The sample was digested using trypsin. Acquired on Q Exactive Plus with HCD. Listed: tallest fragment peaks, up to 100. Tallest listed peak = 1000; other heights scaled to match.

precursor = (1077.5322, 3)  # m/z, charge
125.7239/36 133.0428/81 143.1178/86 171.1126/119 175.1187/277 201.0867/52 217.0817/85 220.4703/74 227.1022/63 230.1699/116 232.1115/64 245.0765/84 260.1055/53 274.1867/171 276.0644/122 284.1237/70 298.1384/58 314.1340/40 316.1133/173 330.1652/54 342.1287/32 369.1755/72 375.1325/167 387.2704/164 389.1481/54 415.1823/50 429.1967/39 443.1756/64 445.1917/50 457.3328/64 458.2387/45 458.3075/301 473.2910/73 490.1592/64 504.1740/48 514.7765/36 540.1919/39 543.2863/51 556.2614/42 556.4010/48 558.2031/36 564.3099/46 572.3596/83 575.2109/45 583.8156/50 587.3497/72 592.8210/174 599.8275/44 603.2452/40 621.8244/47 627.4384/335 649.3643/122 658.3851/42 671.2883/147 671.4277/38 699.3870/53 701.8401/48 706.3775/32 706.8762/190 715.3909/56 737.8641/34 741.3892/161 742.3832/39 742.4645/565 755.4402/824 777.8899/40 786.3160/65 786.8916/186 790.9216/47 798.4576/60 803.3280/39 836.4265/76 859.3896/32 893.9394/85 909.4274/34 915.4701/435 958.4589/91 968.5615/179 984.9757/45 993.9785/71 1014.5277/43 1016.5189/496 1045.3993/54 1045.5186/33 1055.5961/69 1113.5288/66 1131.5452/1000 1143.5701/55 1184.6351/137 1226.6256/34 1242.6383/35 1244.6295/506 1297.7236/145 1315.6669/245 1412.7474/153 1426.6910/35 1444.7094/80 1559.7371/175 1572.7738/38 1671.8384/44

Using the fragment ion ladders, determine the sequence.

Since the precursor at m/z 1077.5322 has charge 3+, its neutral mass is 3229.575 Da.

y ladder from the C-terminus, baseline water + proton = 19.018:
y1 175.1187: +156.1009 = R
y2 274.1867: +99.0680 = V
y3 387.2704: +113.0837 = L/I
y4 458.3075: +71.0371 = A
y5 587.3497: +129.0422 = E
y6 658.3851: +71.0354 = A
y7 755.4402: +97.0551 = P
y8 915.4701: +160.0299 = C(+57.02)
y9 1016.5189: +101.0488 = T
y10 1131.5452: +115.0263 = D
y11 1244.6295: +113.0843 = L/I
y12 1315.6669: +71.0374 = A
y13 1444.7094: +129.0425 = E
y14 1559.7371: +115.0277 = D
Remaining mass between the last y ion and MH+: 1670.84 = a gap of unknown composition

Beginning at a proton (1.007), read the b ions from the N-terminus:
b2 171.1126: +170.1053 = a gap consistent with A + V, or G + L/I
b4 627.4384: +456.3258 = a gap consistent with K(+229.16) + V
b5 742.4645: +115.0261 = D
b7 968.5615: +226.0970 = a gap consistent with E + P
b8 1055.5961: +87.0346 = S
b9 1184.6351: +129.0390 = E
b10 1297.7236: +113.0885 = L/I
b11 1412.7474: +115.0238 = D
b12 1572.7738: +160.0264 = C(+57.02)
b13 1671.8384: +99.0646 = V

From these steps alone: {170.1053}{456.3258}D{226.0970}SELDC(+57.02)VDEALDTC(+57.02)PAEALVR. Read L as L or I.

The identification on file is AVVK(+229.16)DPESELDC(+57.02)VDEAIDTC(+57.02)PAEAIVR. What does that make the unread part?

- AV: calculated 170.106, observed 170.1053
- VK(+229.16): calculated 456.326, observed 456.3258
- PE: calculated 226.095, observed 226.0970
Peptide mass: 3229.569 Da (calculated).

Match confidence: high, 99%
Ion assignments:
mz,ion
133.0428,imm(C(cam))
143.1178,a2
171.1126,b2
175.1187,y1
201.0867,internal EA
217.0817,internal ES
227.1022,internal PE
230.1699,cleaved tag
232.1115,internal C(+57.02)V-CO
245.0765,internal DE
260.1055,internal C(+57.02)V
274.1867,y2
276.0644,internal DC(+57.02)
298.1384,internal PAE
314.1340,internal PES
316.1133,internal DEA
330.1652,internal SEL
342.1287,internal DPE
369.1755,internal PAEA
375.1325,internal DC(+57.02)V
387.2704,y3
389.1481,internal LDC(+57.02)
415.1823,internal VDEA
429.1967,internal DEAI
443.1756,internal PESE
445.1917,internal SELD
457.3328,internal VK(+229.16)
458.2387,y8²⁺
458.3075,y4
473.2910,internal K(+229.16)D
490.1592,internal DC(+57.02)VD
504.1740,internal C(+57.02)VDE
556.2614,internal PESEL
556.4010,internal VVK(+229.16)
572.3596,internal VK(+229.16)D
583.8156,b9-H2O²⁺
587.3497,y5
592.8210,b9²⁺
627.4384,b4
649.3643,b10²⁺
658.3851,y6
671.2883,internal PESELD
671.4277,internal VVK(+229.16)D
699.3870,internal K(+229.16)DPE
706.8762,b11²⁺
742.4645,b5
755.4402,y7
777.8899,b12-H2O²⁺
786.8916,b12²⁺
836.4265,b13²⁺
893.9394,b14²⁺
915.4701,y8
958.4589,b15²⁺
968.5615,b7
984.9757,b16-H2O²⁺
993.9785,b16²⁺
1016.5189,y9
1055.5961,b8
1113.5288,y10-H2O
1131.5452,y10
1184.6351,b9
1226.6256,y11-H2O
1244.6295,y11
1297.7236,b10
1315.6669,y12
1412.7474,b11
1426.6910,y13-H2O
1444.7094,y13
1559.7371,y14
1572.7738,b12
1671.8384,b13